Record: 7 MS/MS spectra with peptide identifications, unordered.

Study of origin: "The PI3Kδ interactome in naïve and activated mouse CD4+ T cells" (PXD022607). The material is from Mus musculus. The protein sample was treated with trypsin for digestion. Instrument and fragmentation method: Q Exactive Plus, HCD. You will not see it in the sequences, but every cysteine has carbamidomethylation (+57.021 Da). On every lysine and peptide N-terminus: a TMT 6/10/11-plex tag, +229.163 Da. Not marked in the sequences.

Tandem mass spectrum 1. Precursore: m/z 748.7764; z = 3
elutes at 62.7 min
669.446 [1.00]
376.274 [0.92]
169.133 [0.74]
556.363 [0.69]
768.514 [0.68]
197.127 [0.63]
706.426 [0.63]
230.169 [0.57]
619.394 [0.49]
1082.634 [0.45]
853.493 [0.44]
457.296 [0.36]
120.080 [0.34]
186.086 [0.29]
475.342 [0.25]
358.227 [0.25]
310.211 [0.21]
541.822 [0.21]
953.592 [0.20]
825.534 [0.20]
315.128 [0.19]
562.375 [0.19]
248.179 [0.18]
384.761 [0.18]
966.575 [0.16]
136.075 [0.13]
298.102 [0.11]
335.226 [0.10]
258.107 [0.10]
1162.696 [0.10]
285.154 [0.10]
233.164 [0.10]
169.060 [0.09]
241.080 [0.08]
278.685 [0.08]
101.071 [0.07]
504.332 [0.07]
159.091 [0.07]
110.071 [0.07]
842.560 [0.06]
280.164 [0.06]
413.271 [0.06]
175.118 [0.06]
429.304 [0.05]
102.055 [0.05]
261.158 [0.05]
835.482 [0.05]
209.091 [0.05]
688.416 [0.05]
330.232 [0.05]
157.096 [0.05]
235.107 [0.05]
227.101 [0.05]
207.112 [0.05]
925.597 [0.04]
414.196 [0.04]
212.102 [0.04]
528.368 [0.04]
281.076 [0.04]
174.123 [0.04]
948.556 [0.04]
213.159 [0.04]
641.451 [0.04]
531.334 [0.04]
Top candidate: QVVLVGQEPVLFSGSVK, probability 0.90
Calculated mass: 2243.3295 Da | Bond coverage: 15 of 16 | Source protein: Antigen peptide transporter 2 (Tap2, P36371)
Peak identities: 101.071 imm. Q, 102.055 imm. E, 120.080 imm. F, 157.096 internal VG, 169.133 internal PV-CO, 186.086 internal GQ, 197.127 internal PV, 207.112 internal FS-CO, 209.091 internal EP-H2O, 213.159 internal VL, 227.101 internal EP, 230.169 tag ion, 233.164 internal LF-CO, 235.107 internal FS, 258.107 internal QE, 261.158 internal LF, 285.154 internal VGQ, 310.211 internal PVL, 315.128 internal GQE, 330.232 a1, 358.227 b1, 376.274 y1, 414.196 internal VGQE, 429.304 a2, 457.296 b2, 475.342 y2, 528.368 a3, 556.363 b3, 562.375 y3, 619.394 y4, 641.451 a4, 669.446 b4, 688.416 y5-H2O, 706.426 y5, 768.514 b5, 825.534 b6, 835.482 y6-H2O, 853.493 y6, 925.597 a7, 953.592 b7, 966.575 y7, 1082.634 b8, 1162.696 y9

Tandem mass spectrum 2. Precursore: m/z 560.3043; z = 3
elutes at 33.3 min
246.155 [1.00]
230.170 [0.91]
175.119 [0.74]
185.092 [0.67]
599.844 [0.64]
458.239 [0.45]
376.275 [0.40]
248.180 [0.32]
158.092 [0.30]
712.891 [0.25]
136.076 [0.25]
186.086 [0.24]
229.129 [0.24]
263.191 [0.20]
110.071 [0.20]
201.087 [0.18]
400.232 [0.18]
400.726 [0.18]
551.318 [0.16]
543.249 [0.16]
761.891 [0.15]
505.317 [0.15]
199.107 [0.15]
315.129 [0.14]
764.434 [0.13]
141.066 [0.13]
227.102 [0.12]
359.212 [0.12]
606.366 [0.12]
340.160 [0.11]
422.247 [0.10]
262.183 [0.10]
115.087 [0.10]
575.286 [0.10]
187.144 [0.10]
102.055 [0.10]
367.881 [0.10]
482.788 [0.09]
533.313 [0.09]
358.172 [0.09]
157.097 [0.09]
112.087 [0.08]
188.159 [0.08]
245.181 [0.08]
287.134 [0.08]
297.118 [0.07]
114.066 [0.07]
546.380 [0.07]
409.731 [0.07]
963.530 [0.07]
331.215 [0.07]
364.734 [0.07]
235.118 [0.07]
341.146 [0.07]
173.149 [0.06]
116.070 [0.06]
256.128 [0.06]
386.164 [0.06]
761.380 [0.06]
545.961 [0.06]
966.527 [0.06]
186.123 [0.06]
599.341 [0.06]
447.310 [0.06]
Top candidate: ELRGDDGTTEK, probability 0.90
Calculated mass: 1677.8939 Da | Bond coverage: 6 of 10 | Source protein: AT-rich interactive domain-containing protein 5A (Arid5a, Q3U108)
Peak identities: 102.055 imm. E, 112.087 imm. R-NH3, 230.170 tag ion, 331.215 a1, 359.212 b1, 376.275 y1, 400.726 b5++, 458.239 b6++, 505.317 y2, 606.366 y3, 764.434 y5

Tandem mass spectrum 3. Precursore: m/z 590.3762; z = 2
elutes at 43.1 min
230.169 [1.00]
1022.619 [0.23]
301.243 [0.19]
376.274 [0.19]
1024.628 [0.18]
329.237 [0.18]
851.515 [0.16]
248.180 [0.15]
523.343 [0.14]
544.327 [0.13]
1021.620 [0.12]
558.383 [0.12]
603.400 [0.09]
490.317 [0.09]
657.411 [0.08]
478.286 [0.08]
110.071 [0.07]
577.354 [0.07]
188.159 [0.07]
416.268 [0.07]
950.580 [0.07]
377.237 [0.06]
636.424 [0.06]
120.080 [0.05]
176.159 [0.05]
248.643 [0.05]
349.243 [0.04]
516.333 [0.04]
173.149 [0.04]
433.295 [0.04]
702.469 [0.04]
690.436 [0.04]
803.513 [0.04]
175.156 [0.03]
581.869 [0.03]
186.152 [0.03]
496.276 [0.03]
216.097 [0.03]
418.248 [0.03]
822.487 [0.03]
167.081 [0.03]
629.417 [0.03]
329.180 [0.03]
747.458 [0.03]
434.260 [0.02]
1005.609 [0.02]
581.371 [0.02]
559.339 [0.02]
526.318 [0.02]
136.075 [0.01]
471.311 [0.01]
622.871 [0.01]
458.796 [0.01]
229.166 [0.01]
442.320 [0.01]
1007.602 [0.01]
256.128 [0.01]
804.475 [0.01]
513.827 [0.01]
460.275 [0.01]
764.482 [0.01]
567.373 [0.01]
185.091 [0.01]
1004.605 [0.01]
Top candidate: FTVLGGK, probability 0.99
Calculated mass: 1178.7429 Da | Bond coverage: 6 of 6 | Source protein: ATP-dependent zinc metalloprotease YME1L1 (Yme1l1, O88967)
Peak identities: 120.080 imm. F, 230.169 tag ion, 349.243 a1, 376.274 y1, 377.237 b1, 416.268 y2-NH3, 433.295 y2, 460.275 b2-H2O, 478.286 b2, 490.317 y3, 559.339 b3-H2O, 577.354 b3, 581.371 precursor-H2O++, 581.869 precursor-NH3++, 603.400 y4, 690.436 b4, 702.469 y5, 747.458 b5, 803.513 y6, 804.475 b6

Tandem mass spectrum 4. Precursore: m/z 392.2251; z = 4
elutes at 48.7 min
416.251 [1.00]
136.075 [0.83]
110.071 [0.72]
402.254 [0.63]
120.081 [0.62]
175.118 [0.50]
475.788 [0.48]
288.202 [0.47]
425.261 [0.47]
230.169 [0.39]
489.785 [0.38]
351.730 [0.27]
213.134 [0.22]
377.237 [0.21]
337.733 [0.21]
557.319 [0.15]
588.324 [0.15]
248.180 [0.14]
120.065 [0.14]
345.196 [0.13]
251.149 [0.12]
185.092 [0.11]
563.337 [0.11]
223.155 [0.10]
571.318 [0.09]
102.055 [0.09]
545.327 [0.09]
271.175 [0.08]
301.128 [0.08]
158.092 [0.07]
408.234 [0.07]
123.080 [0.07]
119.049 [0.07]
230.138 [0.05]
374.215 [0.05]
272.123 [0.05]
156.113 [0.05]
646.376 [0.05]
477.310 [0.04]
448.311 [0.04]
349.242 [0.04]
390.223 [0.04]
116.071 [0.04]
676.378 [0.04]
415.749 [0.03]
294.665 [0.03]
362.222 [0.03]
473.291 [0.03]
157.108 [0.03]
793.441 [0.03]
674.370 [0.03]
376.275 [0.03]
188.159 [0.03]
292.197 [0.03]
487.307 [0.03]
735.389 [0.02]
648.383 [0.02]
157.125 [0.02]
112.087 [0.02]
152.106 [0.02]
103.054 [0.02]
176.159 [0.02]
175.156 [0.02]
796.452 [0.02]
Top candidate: DKEFYHLR, probability 0.99
Calculated mass: 1564.8768 Da | Bond coverage: 7 of 7 | Source protein: Interferon-induced very large GTPase 1 (Gvin1, Q80SU7)
Peak identities: 102.055 imm. E, 110.071 imm. H, 112.087 imm. R-NH3, 120.081 imm. F, 136.075 imm. Y, 157.108 y1-H2O, 158.092 y1-NH3, 175.118 y1, 213.134 y3++, 223.155 internal HL-CO, 230.169 tag ion, 251.149 internal HL, 271.175 y2-NH3, 288.202 y2, 294.665 y4++, 301.128 internal YH, 345.196 b1, 351.730 b2++, 408.234 y3-NH3, 416.251 b3++, 425.261 y3, 487.307 internal KE, 489.785 b4++, 571.318 b5++, 588.324 y4, 735.389 y5

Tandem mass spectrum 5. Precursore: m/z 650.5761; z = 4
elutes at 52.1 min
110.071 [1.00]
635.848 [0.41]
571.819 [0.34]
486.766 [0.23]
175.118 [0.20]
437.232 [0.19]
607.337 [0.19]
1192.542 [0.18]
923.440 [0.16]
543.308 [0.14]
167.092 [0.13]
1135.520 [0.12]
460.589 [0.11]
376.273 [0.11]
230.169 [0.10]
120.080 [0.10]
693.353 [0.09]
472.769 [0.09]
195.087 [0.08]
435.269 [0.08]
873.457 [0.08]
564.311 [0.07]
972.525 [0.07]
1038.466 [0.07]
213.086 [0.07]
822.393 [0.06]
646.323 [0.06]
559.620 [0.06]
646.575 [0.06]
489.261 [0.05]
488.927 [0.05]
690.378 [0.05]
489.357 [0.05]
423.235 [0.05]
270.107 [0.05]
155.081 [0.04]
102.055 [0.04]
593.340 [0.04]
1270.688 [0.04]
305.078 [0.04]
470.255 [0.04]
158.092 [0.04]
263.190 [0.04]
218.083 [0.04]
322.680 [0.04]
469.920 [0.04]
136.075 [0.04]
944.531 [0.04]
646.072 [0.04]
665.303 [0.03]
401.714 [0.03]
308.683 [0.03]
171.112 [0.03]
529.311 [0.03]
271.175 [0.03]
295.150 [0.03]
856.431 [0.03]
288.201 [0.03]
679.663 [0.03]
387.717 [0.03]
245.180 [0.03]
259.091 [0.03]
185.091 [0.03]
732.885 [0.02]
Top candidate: REEGTAVLGAGHGPDTEEEFLR, probability 0.99
Calculated mass: 2598.2877 Da | Bond coverage: 18 of 21 | Source protein: Family with sequence similarity 98, member C (Fam98c, E9PYD1)
Peak identities: 102.055 imm. E, 110.071 imm. H, 120.080 imm. F, 155.081 internal GP, 158.092 y1-NH3, 167.092 internal GH-CO, 171.112 internal AV, 175.118 y1, 185.091 internal PD-CO, 195.087 internal GH, 213.086 internal PD, 230.169 tag ion, 259.091 internal EE, 270.107 internal GPD, 271.175 y2-NH3, 288.201 y2, 322.680 b3++, 401.714 b5++, 435.269 y3, 437.232 b6++, 469.920 b12+++, 470.255 b12+++ isotope, 486.766 b7++, 488.927 b13+++, 489.261 b13+++ isotope, 543.308 b8++, 559.620 b15+++, 564.311 y4, 571.819 b9++, 607.337 b10++, 635.848 b11++, 646.072 precursor-H2O++++, 646.323 precursor-NH3++++, 646.575 precursor-NH3++++ isotope, 665.303 y11++, 693.353 y5, 732.885 b13++, 822.393 y6, 856.431 b6-NH3, 873.457 b6, 923.440 y7, 944.531 a7, 972.525 b7, 1038.466 y8, 1135.520 y9, 1192.542 y10, 1270.688 b11

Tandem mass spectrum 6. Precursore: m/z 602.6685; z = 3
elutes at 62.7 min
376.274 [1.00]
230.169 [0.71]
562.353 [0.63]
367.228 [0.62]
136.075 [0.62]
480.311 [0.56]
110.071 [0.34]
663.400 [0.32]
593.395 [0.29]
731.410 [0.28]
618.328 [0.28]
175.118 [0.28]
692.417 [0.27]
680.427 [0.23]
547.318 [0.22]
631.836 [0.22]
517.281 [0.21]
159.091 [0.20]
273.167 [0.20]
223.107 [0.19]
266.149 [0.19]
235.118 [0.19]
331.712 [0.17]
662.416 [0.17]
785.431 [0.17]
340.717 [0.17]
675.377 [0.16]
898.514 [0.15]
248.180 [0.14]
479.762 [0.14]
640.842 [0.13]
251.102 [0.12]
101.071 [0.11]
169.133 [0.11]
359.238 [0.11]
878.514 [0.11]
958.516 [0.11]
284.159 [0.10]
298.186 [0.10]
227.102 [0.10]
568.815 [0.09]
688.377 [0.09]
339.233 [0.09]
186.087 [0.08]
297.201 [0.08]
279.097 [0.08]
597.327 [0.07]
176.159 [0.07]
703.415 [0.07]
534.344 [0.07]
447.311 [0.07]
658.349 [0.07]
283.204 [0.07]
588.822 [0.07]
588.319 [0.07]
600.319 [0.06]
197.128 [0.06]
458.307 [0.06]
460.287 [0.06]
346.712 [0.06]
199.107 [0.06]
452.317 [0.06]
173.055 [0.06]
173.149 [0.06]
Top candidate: HLLSYDGQTWK, probability 0.99
Calculated mass: 1804.9878 Da | Bond coverage: 8 of 10 | Source protein: Z-DNA-binding protein 1 (Zbp1, Q9QY24)
Peak identities: 101.071 imm. Q, 110.071 imm. H, 136.075 imm. Y, 159.091 imm. W, 173.055 internal DG, 186.087 internal GQ, 223.107 internal SY-CO, 230.169 tag ion, 251.102 internal SY, 273.167 y2-NH3++, 279.097 internal YD, 297.201 b3++, 331.712 b4-H2O++, 339.233 a1, 340.717 b4++, 367.228 b1, 376.274 y1, 452.317 a2, 479.762 b6++, 480.311 b2, 562.353 y2, 593.395 b3, 662.416 b4-H2O, 663.400 y3, 680.427 b4, 958.516 b6

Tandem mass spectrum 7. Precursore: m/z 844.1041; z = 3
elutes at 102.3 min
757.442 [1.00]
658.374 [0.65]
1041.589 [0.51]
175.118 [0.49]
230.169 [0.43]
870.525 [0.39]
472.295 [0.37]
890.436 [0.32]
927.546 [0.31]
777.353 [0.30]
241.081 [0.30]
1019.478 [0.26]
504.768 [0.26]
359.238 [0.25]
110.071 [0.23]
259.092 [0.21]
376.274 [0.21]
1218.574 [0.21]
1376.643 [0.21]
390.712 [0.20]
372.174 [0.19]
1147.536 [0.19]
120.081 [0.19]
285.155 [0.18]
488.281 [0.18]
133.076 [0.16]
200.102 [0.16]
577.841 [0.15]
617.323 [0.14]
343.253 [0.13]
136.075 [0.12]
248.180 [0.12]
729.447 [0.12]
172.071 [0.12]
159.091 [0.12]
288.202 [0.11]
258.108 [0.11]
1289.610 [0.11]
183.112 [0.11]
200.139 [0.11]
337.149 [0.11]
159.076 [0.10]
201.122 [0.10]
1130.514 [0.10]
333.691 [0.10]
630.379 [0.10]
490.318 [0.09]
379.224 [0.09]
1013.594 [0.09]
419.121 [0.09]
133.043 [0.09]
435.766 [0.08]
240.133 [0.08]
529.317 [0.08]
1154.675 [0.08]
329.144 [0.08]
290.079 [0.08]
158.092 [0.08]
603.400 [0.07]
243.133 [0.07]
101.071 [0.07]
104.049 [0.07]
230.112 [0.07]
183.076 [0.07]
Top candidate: LEWVLGNISAAQELCEEALR, probability 0.99
Calculated mass: 2529.3100 Da | Bond coverage: 19 of 19 | Source protein: Pre-mRNA-processing factor 6 (Prpf6, Q91YR7)
Peak identities: 101.071 imm. Q, 133.043 imm. C(cam), 158.092 y1-NH3, 159.076 internal SA, 159.091 imm. W, 172.071 internal GN, 175.118 y1, 183.112 internal IS-H2O, 200.102 internal AQ, 201.122 internal IS, 230.112 internal SAA, 230.169 tag ion, 241.081 internal EE-H2O, 243.133 internal EL, 258.108 internal QE, 259.092 internal EE, 285.155 internal LGN, 288.202 y2, 290.079 internal CE, 329.144 internal AQE, 343.253 b1, 359.238 y3, 419.121 internal CEE, 472.295 b2, 488.281 y4, 617.323 y5, 630.379 a3, 658.374 b3, 729.447 a4, 757.442 b4, 777.353 y6, 870.525 b5, 890.436 y7, 927.546 b6, 1013.594 a7, 1019.478 y8, 1041.589 b7, 1130.514 y9-NH3, 1147.536 y9, 1154.675 b8, 1218.574 y10, 1289.610 y11, 1376.643 y12